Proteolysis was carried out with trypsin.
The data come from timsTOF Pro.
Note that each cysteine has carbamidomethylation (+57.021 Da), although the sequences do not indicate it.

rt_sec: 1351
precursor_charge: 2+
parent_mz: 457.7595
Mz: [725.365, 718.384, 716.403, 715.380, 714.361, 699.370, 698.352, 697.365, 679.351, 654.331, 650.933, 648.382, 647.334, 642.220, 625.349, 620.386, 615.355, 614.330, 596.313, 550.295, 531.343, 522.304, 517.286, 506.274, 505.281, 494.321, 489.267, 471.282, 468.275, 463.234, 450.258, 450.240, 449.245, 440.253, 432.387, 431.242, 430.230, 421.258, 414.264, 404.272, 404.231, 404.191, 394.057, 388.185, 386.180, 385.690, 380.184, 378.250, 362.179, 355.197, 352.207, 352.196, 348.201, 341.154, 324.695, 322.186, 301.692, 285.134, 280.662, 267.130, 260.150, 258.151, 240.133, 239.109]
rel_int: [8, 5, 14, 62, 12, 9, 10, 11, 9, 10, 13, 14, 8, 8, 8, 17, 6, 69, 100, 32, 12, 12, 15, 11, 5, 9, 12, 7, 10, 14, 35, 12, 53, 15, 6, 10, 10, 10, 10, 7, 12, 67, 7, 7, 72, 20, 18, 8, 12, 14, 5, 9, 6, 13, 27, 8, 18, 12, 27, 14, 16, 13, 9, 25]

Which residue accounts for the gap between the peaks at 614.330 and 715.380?
The distance between the peaks is 101.050, which fits the residue mass of threonine (T), 101.048.

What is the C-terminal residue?
Phenylalanine [F].

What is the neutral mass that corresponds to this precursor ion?
A neutral mass of 913.504 Da follows from (m/z − 1.00728) × 2.

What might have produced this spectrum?
AKTPLHTF
Reliability: confident

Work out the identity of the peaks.
267.130	y2
324.695	b6²⁺
348.201	internal PLH
352.196	internal LHT
386.180	y3-H2O
404.191	y3
449.245	prec-NH3²⁺
517.286	y4
596.313	y5-H2O
614.330	y5
620.386	a6
648.382	b6
697.365	y6-H2O
715.380	y6

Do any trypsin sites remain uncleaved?
The count is 1, after K2.

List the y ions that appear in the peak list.
y2, y3, y4, y5 and y6.

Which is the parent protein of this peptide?
Uncharacterized protein (SAMN05444388_11124, A0A1M5T826), residues 2 to 9.